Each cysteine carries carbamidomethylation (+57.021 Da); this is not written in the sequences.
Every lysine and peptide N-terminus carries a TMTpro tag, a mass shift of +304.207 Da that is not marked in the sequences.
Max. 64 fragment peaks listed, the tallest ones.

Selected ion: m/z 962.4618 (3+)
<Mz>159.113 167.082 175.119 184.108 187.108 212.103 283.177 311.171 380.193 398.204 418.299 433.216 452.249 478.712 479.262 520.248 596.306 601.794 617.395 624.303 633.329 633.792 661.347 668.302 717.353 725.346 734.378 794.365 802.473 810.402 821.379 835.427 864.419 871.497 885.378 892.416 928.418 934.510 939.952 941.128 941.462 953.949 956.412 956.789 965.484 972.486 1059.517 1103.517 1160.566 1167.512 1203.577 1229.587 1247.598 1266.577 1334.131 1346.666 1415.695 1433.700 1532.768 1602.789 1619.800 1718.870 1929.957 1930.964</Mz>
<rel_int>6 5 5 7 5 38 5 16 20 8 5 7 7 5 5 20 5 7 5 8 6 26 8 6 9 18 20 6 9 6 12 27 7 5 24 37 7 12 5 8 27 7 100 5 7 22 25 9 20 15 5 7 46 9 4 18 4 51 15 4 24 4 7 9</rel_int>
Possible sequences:
  M[Oxidation]SGECAPNVSVSVSTSHTTISGGGSR (99%)
Modified residues: oxidation on M1
Error: +0.7 ppm
Source protein: Keratin, type II cytoskeletal 1 (KRT1, P04264)
Organism: Homo sapiens
Observed mass: 2884.364 Da
Order taken from the database: S2-G3, P7-N8, G22-S25
Matched peaks: 159.113 [int VS-CO]; 175.119 [y1]; 184.108 [int PN-CO]; 187.108 [int VS]; 212.103 [int PN]; 311.171 [int PNV]; 398.204 [int PNVS]; 433.216 [y5]; 452.249 [b1]; 520.248 [y6]; 596.306 [b3]; 624.303 [y13 2+]; 633.329 [y7]; 661.347 [b4-CH4SO]; 717.353 [y15 2+]; 725.346 [b4]; 734.378 [y8]; 810.402 [y17 2+]; 821.379 [b5-CH4SO]; 835.427 [y9]; 885.378 [b5]; 892.416 [b6-CH4SO]; 928.418 [a6]; 941.128 [p-CH4SO 3+]; 956.412 [b6]; 956.789 [p-NH3 3+]; 965.484 [y20 2+]; 972.486 [y10]; 1059.517 [y11]; 1103.517 [b8-CH4SO]; 1160.566 [y12]; 1167.512 [b8]; 1229.587 [y13-H2O]; 1247.598 [y13]; 1266.577 [b9]; 1346.666 [y14]; 1415.695 [y15-H2O]; 1433.700 [y15]; 1532.768 [y16]; 1619.800 [y17]; 1718.870 [y18]; 1929.957 [y20]; 1930.964 [y20 isotope]

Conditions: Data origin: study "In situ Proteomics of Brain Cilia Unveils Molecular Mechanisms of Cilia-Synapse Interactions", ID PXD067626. This one is from Mus musculus. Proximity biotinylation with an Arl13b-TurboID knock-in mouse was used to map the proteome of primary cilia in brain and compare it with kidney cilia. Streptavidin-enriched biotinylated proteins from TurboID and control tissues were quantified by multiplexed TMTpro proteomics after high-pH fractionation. Sample conditions: extract: streptavidin-enriched biotinylated proteins; fraction: fraction 8. The proteins had been digested by trypsin. Fragment ions were generated by HCD.